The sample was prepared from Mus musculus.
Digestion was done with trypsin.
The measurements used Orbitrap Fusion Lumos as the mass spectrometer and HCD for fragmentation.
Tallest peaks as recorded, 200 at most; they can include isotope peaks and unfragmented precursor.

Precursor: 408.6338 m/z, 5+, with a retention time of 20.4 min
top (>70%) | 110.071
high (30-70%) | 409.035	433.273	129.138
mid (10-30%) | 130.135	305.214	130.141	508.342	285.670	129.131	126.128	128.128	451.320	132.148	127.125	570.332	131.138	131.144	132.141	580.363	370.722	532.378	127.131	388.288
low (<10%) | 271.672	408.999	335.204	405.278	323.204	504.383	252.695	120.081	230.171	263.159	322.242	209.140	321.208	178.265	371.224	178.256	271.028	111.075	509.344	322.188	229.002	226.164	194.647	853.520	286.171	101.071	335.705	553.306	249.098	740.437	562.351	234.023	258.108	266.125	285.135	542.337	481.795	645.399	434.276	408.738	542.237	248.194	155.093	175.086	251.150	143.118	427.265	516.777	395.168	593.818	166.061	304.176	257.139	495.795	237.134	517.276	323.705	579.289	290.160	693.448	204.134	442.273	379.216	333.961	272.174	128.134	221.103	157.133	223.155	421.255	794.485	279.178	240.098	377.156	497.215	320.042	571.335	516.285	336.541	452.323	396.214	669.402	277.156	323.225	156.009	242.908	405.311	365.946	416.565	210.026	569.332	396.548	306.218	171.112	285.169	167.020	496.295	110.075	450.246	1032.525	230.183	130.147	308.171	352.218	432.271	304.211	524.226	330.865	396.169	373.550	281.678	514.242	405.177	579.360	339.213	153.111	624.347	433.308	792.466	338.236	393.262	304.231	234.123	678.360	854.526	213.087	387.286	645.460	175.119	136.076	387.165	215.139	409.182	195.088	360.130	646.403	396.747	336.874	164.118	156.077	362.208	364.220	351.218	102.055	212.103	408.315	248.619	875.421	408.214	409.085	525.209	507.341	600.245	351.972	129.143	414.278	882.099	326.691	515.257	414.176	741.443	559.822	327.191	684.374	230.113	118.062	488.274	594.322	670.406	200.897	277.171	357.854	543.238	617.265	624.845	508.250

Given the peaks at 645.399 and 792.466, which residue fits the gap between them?
That is a gap of 147.067, so it matches phenylalanine (F) (residue mass 147.068).

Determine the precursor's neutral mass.
The m/z less the proton mass (1.00728), all multiplied by 5, is 2038.133 Da.

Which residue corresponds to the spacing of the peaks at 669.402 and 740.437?
It works out to 71.035, which fits alanine (A) (residue mass 71.037).

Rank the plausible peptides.
(+304.21)-QHVALHQEFHGK(+304.21)
Match confidence: 0.99

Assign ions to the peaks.
110.071,immonium H
433.273,b1
129.138,reporter
130.135,reporter
305.214,cleaved tag
130.141,reporter
508.342,y2
285.670,b2^2
129.131,reporter
126.128,reporter
128.128,reporter
451.320,y1
132.148,reporter
127.125,reporter
570.332,b2
131.138,reporter
131.144,reporter
132.141,reporter
370.722,b4^2
127.131,reporter
335.204,b3^2
405.278,a1
323.204,y3^2
120.081,immonium F
209.140,internal HV-CO
371.224,b4^2 iso1
111.075,immonium H iso1
509.344,y2 iso1
322.188,internal ALH
226.164,y1^2
853.520,b5
286.171,b2^2 iso1
101.071,immonium Q
335.705,b3^2 iso1
553.306,b2-NH3
740.437,b4
258.108,internal QE
266.125,internal HQ
285.135,internal FH
542.337,a2
645.399,y3
434.276,b1 iso1
542.237,internal HQEF
251.150,internal LH
143.118,internal VA-CO
427.265,b5^2
516.777,y6-NH3^2
395.168,internal HQE
593.818,y7^2
257.139,internal FH-CO
495.795,b6^2
237.134,internal HV
517.276,y6-NH3^2 iso1
323.705,y3^2 iso1
128.134,reporter
223.155,internal LH-CO
421.255,internal HVAL
240.098,internal QE-H2O
377.156,internal HQE-H2O
571.335,b2 iso1
516.285,y6-H2O^2
452.323,y1 iso1
396.214,y7^3
669.402,b3
277.156,b2-NH3^2
416.565,b8^3
396.548,y7^3 iso1
306.218,cleaved tag iso1
171.112,internal VA
496.295,b6^2 iso1
450.246,internal ALHQ
130.147,reporter
308.171,internal HVA
330.865,b6^3
396.169,internal EFH-H2O
373.550,b7^3
405.177,internal QEF
624.347,b8^2
433.308,y1-H2O
792.466,y4
854.526,b5 iso1
387.165,internal QEF-H2O
195.088,internal HG
646.403,y3 iso1
362.208,b4-NH3^2
102.055,immonium E
129.143,reporter
326.691,b3-NH3^2
414.176,internal EFH
741.443,b4 iso1
559.822,b7^2
230.113,internal QE-CO
594.322,y7^2 iso1
670.406,b3 iso1
543.238,internal HQEF iso1
624.845,b8^2 iso1
508.250,internal LHQE

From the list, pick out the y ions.
y1, y2, y3, y4 and y7.

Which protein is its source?
Protein FMC1 homolog (Fmc1, Q9CR13), residues 75 to 86.

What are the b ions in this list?
b1, b2, b3, b4, b5, b6, b7 and b8.